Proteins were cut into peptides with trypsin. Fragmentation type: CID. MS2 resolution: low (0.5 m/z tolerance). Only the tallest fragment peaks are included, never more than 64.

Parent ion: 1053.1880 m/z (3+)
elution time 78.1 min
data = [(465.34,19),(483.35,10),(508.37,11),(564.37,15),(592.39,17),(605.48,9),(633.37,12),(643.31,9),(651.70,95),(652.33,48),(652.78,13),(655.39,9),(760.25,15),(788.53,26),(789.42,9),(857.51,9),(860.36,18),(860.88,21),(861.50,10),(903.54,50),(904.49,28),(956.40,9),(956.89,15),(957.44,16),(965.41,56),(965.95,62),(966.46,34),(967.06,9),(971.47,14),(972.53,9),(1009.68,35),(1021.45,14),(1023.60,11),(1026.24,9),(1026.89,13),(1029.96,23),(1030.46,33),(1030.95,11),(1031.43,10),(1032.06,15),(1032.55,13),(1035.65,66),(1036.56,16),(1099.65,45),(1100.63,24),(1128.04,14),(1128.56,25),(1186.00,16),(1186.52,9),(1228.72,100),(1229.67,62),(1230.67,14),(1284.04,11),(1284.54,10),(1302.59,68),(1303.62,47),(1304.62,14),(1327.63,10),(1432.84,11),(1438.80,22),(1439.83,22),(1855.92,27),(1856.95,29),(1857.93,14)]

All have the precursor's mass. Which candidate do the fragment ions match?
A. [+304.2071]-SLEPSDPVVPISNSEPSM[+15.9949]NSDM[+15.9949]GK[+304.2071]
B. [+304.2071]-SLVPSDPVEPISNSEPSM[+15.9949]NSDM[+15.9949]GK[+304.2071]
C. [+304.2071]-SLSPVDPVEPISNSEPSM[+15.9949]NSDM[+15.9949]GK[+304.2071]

Select C ([+304.2071]-SLSPVDPVEPISNSEPSM[+15.9949]NSDM[+15.9949]GK[+304.2071]). Matched b and y ions stand at 13 for A, 18 for B and 20 for C.

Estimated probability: 0.99
Identified fragments: 508.37 [y(2)] | 564.37 [a(3)] | 592.39 [b(3)] | 655.39 [y(3)] | 788.53 [b(5)] | 789.42 [b(5) isotope] | 857.51 [y(5)] | 860.36 [y(13) 2+] | 903.54 [b(6)] | 904.49 [b(6) isotope] | 965.41 [y(15) 2+] | 971.47 [y(6)] | 972.53 [y(6) isotope] | 1030.46 [y(16) 2+] | 1099.65 [b(8)] | 1100.63 [b(8) isotope] | 1128.04 [y(18) 2+] | 1228.72 [b(9)] | 1229.67 [b(9) isotope] | 1284.04 [y(21) 2+] | 1284.54 [y(9)-H2O] | 1302.59 [y(9)] | 1303.62 [y(9) isotope] | 1438.80 [b(11)] | 1439.83 [b(11) isotope] | 1855.92 [b(15)] | 1856.95 [b(15) isotope]